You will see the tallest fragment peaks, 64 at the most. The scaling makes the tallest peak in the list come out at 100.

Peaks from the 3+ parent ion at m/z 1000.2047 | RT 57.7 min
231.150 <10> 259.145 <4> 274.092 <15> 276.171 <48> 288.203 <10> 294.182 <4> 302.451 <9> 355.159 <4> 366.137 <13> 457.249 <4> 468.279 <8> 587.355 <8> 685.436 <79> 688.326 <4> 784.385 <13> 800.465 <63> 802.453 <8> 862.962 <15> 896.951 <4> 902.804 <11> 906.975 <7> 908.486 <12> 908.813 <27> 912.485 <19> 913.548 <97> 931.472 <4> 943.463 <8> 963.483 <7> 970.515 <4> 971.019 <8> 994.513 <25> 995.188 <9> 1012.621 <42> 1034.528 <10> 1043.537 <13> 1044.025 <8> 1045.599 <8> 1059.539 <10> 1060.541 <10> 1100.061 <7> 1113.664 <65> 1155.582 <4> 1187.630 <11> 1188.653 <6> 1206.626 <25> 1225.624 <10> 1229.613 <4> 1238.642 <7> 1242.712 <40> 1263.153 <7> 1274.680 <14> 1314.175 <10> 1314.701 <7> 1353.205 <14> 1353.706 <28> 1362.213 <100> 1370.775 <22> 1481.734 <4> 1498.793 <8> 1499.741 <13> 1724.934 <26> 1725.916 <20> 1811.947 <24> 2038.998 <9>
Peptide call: FKPTLSQQQ[Deamidated]KSPEQQETVLDGNLIIR (low); alternatively FKPTLSQQ[Deamidated]QKSPEQQETVLDGNLIIR (low); alternatively FKPTLSQ[Deamidated]QQKSPEQQETVLDGNLIIR (very low)
The site of the modification is ambiguous.
Protein match: Inter-alpha-trypsin inhibitor heavy chain H4 (ITIH4, Q14624)
Protein positions: 215-240
Species: Homo sapiens
Observed mass: 2997.592 Da
Fragment annotation under the best match:
259.145,b2-NH3
276.171,b2
288.203,y2
294.182,b5^2
355.159,PEQ internal
457.249,b4-NH3
587.355,b5
685.436,y6
800.465,y7
802.453,b7
862.962,y15^2
912.485,b8-H2O
913.548,y8
943.463,b16^2
970.515,y17^2
971.019,y17^2 iso1
994.513,p-NH3^3
1012.621,y9
1034.528,b18-H2O^2
1043.537,b18^2
1059.539,b9
1060.541,b9 iso1
1100.061,b19^2
1113.664,y10
1187.630,b10
1206.626,y21^2
1242.712,y11
1263.153,y22^2
1274.680,b11
1353.205,y24-H2O^2
1353.706,b12-H2O
1362.213,y24^2
1370.775,y12
1498.793,y13
1724.934,y15
1811.947,y16

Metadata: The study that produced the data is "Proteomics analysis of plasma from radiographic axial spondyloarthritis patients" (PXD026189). Species of origin: Homo sapiens. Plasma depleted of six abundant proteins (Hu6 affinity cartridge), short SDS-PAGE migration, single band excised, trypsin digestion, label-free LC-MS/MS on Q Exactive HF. Conditions of this sample: material: depleted plasma; treatment: adalimumab; clinical group: axial spondyloarthritis, responder. The digest was prepared with trypsin. Acquired on Q Exactive HF.